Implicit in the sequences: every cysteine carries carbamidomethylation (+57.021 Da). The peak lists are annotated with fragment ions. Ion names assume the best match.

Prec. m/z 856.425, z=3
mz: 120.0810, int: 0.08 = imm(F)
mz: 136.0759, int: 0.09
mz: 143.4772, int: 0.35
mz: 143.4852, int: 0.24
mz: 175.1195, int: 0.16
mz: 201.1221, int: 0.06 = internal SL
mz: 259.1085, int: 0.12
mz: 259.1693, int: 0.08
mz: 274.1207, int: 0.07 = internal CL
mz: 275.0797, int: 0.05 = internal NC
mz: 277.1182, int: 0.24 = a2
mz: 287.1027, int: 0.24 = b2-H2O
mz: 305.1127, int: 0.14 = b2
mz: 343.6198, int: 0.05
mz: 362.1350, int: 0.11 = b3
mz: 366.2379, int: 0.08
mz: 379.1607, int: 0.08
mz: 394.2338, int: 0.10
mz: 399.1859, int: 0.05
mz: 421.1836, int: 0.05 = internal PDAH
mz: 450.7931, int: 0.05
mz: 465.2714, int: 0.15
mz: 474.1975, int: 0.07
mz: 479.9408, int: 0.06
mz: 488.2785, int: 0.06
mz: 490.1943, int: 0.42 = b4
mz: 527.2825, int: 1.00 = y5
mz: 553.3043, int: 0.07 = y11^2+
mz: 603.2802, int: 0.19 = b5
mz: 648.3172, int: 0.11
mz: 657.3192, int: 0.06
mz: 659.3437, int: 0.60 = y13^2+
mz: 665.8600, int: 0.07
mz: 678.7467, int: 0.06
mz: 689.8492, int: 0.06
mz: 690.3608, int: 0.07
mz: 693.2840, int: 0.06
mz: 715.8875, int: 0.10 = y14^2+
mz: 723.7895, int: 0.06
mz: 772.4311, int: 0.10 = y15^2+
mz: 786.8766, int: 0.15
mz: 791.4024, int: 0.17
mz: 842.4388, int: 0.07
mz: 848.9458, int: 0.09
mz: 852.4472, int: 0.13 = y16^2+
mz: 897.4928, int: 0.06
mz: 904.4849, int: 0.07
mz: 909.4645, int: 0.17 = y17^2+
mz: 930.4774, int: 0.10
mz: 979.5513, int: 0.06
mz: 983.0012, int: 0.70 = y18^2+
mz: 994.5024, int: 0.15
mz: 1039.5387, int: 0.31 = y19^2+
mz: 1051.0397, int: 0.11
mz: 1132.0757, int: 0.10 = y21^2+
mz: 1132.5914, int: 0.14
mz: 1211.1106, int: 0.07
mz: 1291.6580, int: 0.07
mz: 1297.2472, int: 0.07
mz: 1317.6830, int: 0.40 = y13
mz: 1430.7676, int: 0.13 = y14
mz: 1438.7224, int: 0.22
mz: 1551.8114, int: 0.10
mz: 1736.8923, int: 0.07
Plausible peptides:
- (+42.01)-DFGQIFNCLLPDAHASLVPPEGK (favoured)
Measured neutral mass: 2566.253 Da

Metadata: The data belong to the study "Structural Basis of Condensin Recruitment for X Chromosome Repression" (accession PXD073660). Source organism: Caenorhabditis elegans. The sample: treatment: BS3 cross-linking; dose: 0.5 mM BS3; extract: in-gel trypsin digest of cross-linked bands. The proteins were cleaved with trypsin. Note that the instrument was Orbitrap Ascend.